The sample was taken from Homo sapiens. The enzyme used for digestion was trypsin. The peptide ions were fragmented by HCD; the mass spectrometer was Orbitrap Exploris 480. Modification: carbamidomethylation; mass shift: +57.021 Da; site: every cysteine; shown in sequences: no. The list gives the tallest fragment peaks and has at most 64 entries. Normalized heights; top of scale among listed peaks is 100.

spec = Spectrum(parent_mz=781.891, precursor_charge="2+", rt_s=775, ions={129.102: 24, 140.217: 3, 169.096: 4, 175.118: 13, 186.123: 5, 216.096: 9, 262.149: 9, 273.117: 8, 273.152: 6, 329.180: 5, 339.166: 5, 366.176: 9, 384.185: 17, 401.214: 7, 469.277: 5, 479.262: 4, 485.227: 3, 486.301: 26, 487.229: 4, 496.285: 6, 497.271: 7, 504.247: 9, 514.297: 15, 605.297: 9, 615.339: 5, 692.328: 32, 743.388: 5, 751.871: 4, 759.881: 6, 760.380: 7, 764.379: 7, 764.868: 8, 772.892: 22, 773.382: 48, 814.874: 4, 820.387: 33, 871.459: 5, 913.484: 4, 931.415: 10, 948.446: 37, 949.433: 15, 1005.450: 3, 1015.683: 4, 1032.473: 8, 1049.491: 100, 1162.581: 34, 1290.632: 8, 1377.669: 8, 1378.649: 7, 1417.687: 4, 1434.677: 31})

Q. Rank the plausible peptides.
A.
  KGSQITQQSTNQSR	99%

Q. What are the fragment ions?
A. 1049.491 y9 | 773.382 p-17^2 | 948.446 y8 | 1162.581 y10 | 820.387 y7 | 692.328 y6 | 1434.677 y13 | 486.301 a5 | 772.892 p-18^2 | 384.185 b4-17 | 514.297 b5 | 175.118 y1 | 931.415 y8-17 | 262.149 y2 | 605.297 y5 | 216.096 internal-SQ | 504.247 y4 | 273.117 internal-GSQ | 1290.632 y11 | 1032.473 y9-17 | 1377.669 y12 | 497.271 b5-17 | 401.214 b4 | 273.152 b3 | 496.285 b5-18 | 743.388 b7 | 871.459 b8 | 615.339 b6 | 186.123 b2 | 329.180 internal-SQI | 169.096 b2-17 | 487.229 y4-17

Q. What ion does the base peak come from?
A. m/z 1049.491, ion y9, the last 9 residues (TQQSTNQSR), charge 1+.

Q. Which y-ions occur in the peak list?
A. y1, y2, y4, y5, y6, y7, y8, y9, y10, y11, y12 and y13.

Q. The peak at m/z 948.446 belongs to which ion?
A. The ion at m/z 948.446 is y8, corresponding to the last 8 residues (QQSTNQSR), charge 1+.